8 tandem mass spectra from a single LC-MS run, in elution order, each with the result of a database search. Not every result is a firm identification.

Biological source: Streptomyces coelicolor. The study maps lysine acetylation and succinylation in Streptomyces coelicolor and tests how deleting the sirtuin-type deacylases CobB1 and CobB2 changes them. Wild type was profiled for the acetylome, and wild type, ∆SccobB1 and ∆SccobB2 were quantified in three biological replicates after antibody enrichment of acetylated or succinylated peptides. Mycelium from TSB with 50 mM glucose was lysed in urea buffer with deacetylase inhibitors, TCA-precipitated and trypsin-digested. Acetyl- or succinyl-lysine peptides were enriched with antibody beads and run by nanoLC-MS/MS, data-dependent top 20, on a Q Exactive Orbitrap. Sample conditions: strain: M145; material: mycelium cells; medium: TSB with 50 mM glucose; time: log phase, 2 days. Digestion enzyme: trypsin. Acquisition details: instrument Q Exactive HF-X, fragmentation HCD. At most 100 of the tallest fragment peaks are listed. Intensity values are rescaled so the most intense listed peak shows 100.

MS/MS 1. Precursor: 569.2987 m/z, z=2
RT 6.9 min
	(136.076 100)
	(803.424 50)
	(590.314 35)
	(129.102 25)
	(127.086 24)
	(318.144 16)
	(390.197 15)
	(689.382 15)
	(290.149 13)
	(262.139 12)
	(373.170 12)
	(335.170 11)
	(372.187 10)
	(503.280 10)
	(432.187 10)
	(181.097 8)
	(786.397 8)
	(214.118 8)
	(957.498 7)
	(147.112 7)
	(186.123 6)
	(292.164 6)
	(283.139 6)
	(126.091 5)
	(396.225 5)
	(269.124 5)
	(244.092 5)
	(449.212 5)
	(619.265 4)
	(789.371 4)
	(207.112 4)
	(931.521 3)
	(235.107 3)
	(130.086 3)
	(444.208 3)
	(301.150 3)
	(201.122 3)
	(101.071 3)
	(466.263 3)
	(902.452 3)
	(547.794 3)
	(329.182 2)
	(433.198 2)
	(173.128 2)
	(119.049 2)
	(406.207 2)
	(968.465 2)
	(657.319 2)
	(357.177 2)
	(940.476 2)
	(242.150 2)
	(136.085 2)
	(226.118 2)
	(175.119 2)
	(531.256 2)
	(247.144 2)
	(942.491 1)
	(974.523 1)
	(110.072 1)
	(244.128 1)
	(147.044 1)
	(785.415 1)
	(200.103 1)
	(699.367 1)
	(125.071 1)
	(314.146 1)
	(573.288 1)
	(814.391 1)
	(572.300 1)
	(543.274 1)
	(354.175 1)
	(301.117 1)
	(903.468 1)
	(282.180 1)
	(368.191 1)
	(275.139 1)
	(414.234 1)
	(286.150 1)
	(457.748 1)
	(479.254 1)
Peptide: YK(+43.01)NVSIQDK, strong
Fragment matches: y1+ +K (147.112); y2+ +D (262.139); y3+ +Q (390.197); y4+ +I (503.280); y5+ +S (590.314); y6+ +V (689.382); y7+ +N (803.424); y8+ +K(+43.01) (974.523); b2+ +YK(+43.01) (335.170); b3+ +N (449.212); y1-H2O+ (129.102); y1-NH3+ (130.086); y2-H2O+ (244.128); y3-H2O+ (372.187); y3-NH3+ (373.170); y5-H2O+ (572.300); y5-NH3+ (573.288); y7-H2O+ (785.415); y7-NH3+ (786.397); y8-NH3+ (957.498); y8-NH3++ (479.254); b2-NH3+ (318.144); b3-NH3+ (432.187); b4-NH3+ (531.256); int. SI-CO (173.128); int. NV-CO (186.123); int. SI (201.122); int. NV (214.118); int. IQ (242.150); int. QD (244.092); int. NVS-H2O (283.139); int. K(+43.01)N (286.150); int. NVS (301.150); int. SIQ (329.182); int. IQD (357.177); int. NVSI (414.234); int. SIQD (444.208); immonium Q (101.071); immonium Y (136.076)

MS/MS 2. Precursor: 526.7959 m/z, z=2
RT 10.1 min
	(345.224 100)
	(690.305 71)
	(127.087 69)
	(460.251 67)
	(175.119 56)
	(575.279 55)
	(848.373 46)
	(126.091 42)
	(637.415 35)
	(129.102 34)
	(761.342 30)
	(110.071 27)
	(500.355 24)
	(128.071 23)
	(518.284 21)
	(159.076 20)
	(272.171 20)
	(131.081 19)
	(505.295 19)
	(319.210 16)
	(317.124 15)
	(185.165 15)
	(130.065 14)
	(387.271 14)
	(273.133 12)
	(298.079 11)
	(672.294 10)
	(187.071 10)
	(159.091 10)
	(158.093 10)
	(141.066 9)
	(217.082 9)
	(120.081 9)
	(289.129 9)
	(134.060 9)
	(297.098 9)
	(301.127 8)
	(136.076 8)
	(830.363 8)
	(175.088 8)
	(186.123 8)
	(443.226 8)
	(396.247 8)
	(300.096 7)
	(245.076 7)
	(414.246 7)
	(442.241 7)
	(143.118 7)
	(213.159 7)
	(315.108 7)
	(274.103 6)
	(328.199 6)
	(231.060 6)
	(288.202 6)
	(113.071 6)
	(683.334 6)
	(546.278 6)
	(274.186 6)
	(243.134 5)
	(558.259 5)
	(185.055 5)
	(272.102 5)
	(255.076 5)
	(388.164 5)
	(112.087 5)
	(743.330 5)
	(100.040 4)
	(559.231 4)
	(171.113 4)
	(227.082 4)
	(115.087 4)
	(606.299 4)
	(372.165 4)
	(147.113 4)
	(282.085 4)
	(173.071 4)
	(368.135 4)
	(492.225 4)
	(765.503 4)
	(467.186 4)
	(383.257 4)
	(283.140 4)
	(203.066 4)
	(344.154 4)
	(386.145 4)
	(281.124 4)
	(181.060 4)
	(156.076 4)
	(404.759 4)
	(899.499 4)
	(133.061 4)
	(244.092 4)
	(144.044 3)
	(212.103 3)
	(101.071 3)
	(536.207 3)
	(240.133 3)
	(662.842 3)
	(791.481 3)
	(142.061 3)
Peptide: DEK(+43.01)HLLVR, strong
Fragment matches: y1+ +R (175.119); y2+ +V (274.186); y3+ +L (387.271); y4+ +L (500.355); y5+ +H (637.415); y5++ (319.210); y6++ +K(+43.01) (404.759); b2+ +DE (245.076); y1-NH3+ (158.093); y6-NH3+ (791.481); y6-NH3++ (396.247); b4-NH3+ (536.207); a2+ (217.082); precursor-NH3++ (518.284); immonium H (110.071); immonium R-NH3 (112.087)

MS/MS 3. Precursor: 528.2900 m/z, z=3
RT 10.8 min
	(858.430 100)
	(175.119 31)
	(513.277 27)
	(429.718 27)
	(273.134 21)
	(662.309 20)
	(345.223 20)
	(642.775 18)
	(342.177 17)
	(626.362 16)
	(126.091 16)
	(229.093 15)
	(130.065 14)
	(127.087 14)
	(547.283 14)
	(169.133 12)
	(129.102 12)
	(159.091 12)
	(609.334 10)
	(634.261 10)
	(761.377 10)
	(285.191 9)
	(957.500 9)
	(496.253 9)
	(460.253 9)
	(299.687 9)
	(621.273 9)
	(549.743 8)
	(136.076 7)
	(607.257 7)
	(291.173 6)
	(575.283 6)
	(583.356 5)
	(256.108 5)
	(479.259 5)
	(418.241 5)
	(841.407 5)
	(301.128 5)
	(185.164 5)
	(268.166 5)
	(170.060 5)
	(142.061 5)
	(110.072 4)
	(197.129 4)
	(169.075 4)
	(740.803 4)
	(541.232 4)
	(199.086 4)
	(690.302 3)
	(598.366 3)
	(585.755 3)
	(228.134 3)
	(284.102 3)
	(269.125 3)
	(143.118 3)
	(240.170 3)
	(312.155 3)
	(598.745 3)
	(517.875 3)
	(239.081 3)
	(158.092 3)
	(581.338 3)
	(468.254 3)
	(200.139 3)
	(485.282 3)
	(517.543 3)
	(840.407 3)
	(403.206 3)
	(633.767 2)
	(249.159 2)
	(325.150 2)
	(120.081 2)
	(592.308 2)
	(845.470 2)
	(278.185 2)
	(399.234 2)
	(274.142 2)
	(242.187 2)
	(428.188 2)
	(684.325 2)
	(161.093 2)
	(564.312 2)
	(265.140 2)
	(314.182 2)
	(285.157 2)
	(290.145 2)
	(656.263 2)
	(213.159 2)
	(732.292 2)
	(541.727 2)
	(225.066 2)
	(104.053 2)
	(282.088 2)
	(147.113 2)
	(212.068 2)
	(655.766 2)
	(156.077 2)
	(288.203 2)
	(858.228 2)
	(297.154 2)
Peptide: LK(+43.01)NNIVPVDEKDR, moderate / (+43.01)-LKNNIVPVDEKDR, very weak
Positional isomers that this scan does not fully resolve.
Fragment matches for the first candidate: y1+ +R (175.119); y2+ +D (290.145); y3+ +K (418.241); y4+ +E (547.283); y4++ (274.142); y5+ +D (662.309); y6+ +V (761.377); y7+ +P (858.430); y7++ (429.718); y8+ +V (957.500); y8++ (479.259); b2+ +LK(+43.01) (285.191); b3+ +N (399.234); b4+ +N (513.277); b5+ +I (626.362); y1-NH3+ (158.092); y4-H2O++ (265.140); y7-NH3+ (841.407); b2-NH3+ (268.166); b4-NH3+ (496.253); b5-NH3+ (609.334); a4+ (485.282); a5+ (598.366); int. VP-CO (169.133); int. IV-CO (185.164); int. VP (197.129); int. NI-CO (200.139); int. IV (213.159); int. NI (228.134); int. NN (229.093); int. PVD (312.155); int. NNI (342.177)

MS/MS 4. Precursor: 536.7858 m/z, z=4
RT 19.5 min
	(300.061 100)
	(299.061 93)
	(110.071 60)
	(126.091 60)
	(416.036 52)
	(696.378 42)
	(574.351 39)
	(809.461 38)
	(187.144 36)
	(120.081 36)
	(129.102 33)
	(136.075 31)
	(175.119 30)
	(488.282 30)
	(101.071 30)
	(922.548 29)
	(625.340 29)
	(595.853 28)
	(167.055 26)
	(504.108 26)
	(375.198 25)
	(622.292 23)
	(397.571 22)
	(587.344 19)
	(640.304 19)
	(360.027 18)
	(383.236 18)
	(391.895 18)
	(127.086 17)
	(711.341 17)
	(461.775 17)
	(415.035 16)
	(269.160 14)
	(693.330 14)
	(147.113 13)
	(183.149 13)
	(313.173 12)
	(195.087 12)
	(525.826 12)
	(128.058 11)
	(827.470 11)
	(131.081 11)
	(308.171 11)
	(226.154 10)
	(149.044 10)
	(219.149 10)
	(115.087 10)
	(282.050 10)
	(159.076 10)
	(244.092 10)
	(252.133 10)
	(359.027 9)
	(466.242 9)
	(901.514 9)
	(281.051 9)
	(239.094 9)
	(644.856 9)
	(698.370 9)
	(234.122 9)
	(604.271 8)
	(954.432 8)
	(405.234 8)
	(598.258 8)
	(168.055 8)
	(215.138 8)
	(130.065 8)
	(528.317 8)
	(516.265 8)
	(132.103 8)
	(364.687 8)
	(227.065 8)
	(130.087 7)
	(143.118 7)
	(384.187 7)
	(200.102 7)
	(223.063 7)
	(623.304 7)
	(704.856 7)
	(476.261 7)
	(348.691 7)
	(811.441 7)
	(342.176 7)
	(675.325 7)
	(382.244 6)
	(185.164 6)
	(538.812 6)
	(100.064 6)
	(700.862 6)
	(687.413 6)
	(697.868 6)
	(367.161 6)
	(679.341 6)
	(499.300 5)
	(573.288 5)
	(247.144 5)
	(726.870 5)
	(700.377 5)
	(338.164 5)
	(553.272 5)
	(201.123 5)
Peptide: IGHGTSSAQDPK(+43.01)LLAHLAER, strong
Fragment matches: y1+ +R (175.119); y3+ +AE (375.198); y4+ +L (488.282); y5+ +H (625.340); y5++ (313.173); y6+ +A (696.378); y6++ (348.691); y7+ +L (809.461); y7++ (405.234); y8+ +L (922.548); y8++ (461.775); y10++ +PK(+43.01) (595.853); y10+++ (397.571); b3+ +IGH (308.171); b5+ +GT (466.242); b6+ +S (553.272); b7+ +S (640.304); b8+ +A (711.341); b10+ +QD (954.432); y9-NH3++ (538.812); y10-NH3++ (587.344); y11-NH3++ (644.856); b7-H2O+ (622.292); b8-H2O+ (693.330); a2+ (143.118); int. PK(+43.01)L (382.244); int. DPK(+43.01) (384.187); immonium Q (101.071); immonium H (110.071)

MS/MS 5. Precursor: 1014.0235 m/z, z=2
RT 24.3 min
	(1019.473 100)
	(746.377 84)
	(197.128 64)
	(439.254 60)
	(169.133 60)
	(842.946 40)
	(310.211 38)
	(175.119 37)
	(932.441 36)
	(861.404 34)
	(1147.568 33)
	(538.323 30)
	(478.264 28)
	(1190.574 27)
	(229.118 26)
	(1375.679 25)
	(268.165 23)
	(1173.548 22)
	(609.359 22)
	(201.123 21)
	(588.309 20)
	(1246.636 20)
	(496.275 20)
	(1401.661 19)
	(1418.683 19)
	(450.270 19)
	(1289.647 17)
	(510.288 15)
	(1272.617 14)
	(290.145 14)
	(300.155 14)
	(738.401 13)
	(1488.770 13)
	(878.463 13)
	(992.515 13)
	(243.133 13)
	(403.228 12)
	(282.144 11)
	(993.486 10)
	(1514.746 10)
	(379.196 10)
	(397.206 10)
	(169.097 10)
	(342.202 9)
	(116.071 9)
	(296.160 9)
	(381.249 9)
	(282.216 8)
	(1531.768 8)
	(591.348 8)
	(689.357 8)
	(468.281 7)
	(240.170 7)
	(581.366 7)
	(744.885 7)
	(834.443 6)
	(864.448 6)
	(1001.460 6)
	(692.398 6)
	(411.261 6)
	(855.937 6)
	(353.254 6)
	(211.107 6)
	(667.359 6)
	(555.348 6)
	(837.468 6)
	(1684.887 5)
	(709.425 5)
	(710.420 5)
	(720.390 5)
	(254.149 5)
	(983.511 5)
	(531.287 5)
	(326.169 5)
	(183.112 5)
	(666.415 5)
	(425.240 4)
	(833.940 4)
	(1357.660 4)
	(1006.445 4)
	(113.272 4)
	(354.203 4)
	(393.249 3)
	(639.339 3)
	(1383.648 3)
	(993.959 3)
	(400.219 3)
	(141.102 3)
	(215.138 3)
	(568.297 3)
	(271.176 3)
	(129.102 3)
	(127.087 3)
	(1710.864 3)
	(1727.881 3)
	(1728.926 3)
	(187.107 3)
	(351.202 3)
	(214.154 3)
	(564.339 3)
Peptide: EVAPVIEVK(+43.01)SADGTGQIDR, strong
Fragment matches: y1+ +R (175.119); y2+ +D (290.145); y3+ +I (403.228); y4+ +Q (531.287); y5+ +G (588.309); y6+ +T (689.357); y7+ +G (746.377); y8+ +D (861.404); y9+ +A (932.441); y10+ +S (1019.473); y11+ +K(+43.01) (1190.574); y12+ +V (1289.647); y13+ +E (1418.683); y14+ +I (1531.768); y16+ +PV (1727.881); y16++ (864.448); b2+ +EV (229.118); b3+ +A (300.155); b4+ +P (397.206); b5+ +V (496.275); b6+ +I (609.359); b7+ +E (738.401); b8+ +V (837.468); y10-H2O+ (1001.460); y11-NH3+ (1173.548); y12-NH3+ (1272.617); y13-NH3+ (1401.661); y14-NH3+ (1514.746); y16-NH3+ (1710.864); y16-NH3++ (855.937); b2-H2O+ (211.107); b3-H2O+ (282.144); b4-H2O+ (379.196); b5-H2O+ (478.264); b6-H2O+ (591.348); b7-H2O+ (720.390); a2+ (201.123); a5+ (468.281); a6+ (581.366); int. AP-CO (141.102); int. AP (169.097); int. PV-CO (169.133); int. PV (197.128); int. IE-CO (215.138); int. IE (243.133); int. VAP (268.165); int. VK(+43.01) (271.176); int. PVI (310.211); int. VIE (342.202); int. APVI (381.249); int. EVK(+43.01) (400.219); int. PVIE (439.254); int. PVIEV (538.323); int. PVIEVK(+43.01) (709.425)

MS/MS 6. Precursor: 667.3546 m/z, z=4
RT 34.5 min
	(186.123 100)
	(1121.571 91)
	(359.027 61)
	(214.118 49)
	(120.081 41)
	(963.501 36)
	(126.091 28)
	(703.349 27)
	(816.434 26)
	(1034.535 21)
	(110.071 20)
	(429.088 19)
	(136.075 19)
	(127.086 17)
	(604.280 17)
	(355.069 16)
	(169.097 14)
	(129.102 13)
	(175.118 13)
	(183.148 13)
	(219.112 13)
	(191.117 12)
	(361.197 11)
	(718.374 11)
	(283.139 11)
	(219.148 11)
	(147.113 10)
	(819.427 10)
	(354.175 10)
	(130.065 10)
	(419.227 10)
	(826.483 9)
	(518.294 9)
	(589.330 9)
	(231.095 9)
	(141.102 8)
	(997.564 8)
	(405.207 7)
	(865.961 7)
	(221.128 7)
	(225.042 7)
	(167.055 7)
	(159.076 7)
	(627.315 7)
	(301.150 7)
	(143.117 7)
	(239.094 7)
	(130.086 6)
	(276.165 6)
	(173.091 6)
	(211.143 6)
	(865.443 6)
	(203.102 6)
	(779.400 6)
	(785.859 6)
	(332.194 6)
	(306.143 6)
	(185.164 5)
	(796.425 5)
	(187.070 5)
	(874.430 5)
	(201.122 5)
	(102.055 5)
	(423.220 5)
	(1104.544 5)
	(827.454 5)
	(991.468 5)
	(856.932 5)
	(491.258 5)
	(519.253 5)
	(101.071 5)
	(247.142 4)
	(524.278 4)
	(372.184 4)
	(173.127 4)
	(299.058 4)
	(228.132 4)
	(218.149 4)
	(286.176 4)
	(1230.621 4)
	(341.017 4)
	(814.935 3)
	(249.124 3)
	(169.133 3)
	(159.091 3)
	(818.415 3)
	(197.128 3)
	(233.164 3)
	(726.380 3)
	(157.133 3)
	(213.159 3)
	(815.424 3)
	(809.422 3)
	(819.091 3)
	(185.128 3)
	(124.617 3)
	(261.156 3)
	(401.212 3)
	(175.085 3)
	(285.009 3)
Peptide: TFK(+42.01)VGDTVVYPHHGAALIEAIETR, moderate
Fragment matches: y1+ +R (175.118); y2+ +T (276.165); y3+ +E (405.207); y5+ +AI (589.330); y6+ +E (718.374); b2+ +TF (249.124); b3+ +K(+42.01) (419.227); b4+ +V (518.294); y9-H2O+ (997.564); b3-H2O+ (401.212); a2+ (221.128); immonium E (102.055); immonium H (110.071); immonium F (120.081); immonium K(ac)-NH3 (126.091); immonium Y (136.075); immonium K(ac) (143.117)

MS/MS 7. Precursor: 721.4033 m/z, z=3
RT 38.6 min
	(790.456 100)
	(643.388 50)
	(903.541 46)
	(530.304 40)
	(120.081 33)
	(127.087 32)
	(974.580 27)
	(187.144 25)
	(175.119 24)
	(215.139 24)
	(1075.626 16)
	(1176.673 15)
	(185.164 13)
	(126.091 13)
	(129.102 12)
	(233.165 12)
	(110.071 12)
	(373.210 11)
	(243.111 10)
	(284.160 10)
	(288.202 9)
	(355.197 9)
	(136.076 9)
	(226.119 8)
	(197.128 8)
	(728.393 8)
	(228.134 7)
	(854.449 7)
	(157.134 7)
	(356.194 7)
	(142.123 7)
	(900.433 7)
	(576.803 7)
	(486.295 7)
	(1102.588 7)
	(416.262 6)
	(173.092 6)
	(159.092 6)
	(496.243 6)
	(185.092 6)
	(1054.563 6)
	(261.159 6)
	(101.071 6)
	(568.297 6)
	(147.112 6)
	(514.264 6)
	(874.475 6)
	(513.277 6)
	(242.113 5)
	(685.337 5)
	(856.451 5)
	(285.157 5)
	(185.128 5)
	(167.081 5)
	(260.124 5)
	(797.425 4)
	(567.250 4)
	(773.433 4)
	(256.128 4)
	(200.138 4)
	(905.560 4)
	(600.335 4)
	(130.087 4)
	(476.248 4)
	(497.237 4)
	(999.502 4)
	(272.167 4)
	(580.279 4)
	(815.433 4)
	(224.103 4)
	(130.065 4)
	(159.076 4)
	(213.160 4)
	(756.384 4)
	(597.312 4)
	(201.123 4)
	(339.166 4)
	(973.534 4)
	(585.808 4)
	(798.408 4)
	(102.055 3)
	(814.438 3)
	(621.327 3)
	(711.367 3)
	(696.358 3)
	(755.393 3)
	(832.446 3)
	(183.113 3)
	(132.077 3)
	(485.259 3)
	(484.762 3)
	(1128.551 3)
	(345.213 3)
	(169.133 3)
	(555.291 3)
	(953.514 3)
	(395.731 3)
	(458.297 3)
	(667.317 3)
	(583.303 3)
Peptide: ITSALNQSK(+42.01)TTAIFINQLR as its M+1 isotope, very strong
Fragment matches: y1+ +R (175.119); y2+ +L (288.202); y3+ +Q (416.262); y4+ +N (530.304); y5+ +I (643.388); y6+ +F (790.456); y6++ (395.731); y7+ +I (903.541); y8+ +A (974.580); y9+ +T (1075.626); y10+ +T (1176.673); b2+ +IT (215.139); b4+ +SA (373.210); b5+ +L (486.295); b6+ +N (600.335); b7+ +Q (728.393); b8+ +S (815.433); y4-NH3+ (513.277); y6-NH3+ (773.433); b2-H2O+ (197.128); b3-H2O+ (284.160); b4-H2O+ (355.197); b6-NH3+ (583.303); b7-NH3+ (711.367); b11-NH3++ (585.808); b12-NH3++ (621.327); a2+ (187.144); a4+ (345.213); a5+ (458.297); int. AL-CO (157.134); int. SA (159.076); int. TA (173.092); int. AL (185.128); int. LN-CO (200.138); int. LN (228.134); int. IF-CO (233.165); int. TSA-H2O (242.113); int. TSA (260.124); int. IF (261.159); int. LNQ (356.194); immonium Q (101.071); immonium F (120.081); immonium K(ac)-NH3 (126.091)

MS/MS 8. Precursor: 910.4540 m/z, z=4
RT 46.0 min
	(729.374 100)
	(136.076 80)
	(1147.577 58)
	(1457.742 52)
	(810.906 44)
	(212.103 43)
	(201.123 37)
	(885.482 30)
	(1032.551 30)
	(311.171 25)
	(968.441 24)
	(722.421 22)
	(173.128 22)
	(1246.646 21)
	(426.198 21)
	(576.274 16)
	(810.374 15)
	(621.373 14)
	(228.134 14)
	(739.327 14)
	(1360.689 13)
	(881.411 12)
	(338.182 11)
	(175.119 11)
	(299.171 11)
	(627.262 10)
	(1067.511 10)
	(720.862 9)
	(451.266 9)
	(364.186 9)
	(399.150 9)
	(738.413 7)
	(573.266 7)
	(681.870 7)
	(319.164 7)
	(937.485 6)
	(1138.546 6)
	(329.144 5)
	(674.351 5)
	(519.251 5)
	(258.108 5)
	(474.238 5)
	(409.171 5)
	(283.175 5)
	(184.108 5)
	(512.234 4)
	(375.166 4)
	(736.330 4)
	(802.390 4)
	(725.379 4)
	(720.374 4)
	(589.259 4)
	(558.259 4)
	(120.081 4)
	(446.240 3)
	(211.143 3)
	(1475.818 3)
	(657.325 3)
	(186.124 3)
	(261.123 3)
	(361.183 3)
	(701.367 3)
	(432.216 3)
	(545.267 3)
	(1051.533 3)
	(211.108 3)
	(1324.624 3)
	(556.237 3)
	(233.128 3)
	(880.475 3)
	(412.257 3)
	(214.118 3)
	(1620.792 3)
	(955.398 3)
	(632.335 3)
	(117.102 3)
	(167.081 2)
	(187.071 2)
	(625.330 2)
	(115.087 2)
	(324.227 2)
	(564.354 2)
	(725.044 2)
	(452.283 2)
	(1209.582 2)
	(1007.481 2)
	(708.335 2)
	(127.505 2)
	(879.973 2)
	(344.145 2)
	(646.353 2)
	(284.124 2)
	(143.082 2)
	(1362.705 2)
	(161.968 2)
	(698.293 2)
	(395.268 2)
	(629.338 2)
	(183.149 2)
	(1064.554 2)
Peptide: VQALGGAK(+43.01)NHMLVLPDADLDAAADAAVSAAYGSAGER, moderate
Fragment matches: y1+ +R (175.119); y3+ +GE (361.183); y4+ +A (432.216); y5+ +S (519.251); y6+ +G (576.274); y7+ +Y (739.327); y8+ +A (810.374); y9+ +A (881.411); y10+ +S (968.441); y11+ +V (1067.511); y12+ +A (1138.546); y13+ +A (1209.582); y14+ +D (1324.624); b2+ +VQ (228.134); b3+ +A (299.171); b4+ +L (412.257); b12++ (632.335); b13++ +V (681.870); b14+ +L (1475.818); b14++ (738.413); b17++ +PDA (879.973); b18++ +D (937.485); b18+++ (625.330); b20++ +LD (1051.533); b20+++ (701.367); b21+++ +A (725.044); y6-H2O+ (558.259); b2-NH3+ (211.108); b5-H2O+ (451.266); b12-NH3+ (1246.646); int. AAA (214.118); int. DAA (258.108); int. PDA (284.124); int. DAAA (329.144); int. DLD (344.145); int. PDAD (399.150); int. PDADL (512.234); int. PDADLD (627.262); immonium Y (136.076); b21+++ iso1 (725.379); b17++ iso1 (880.475)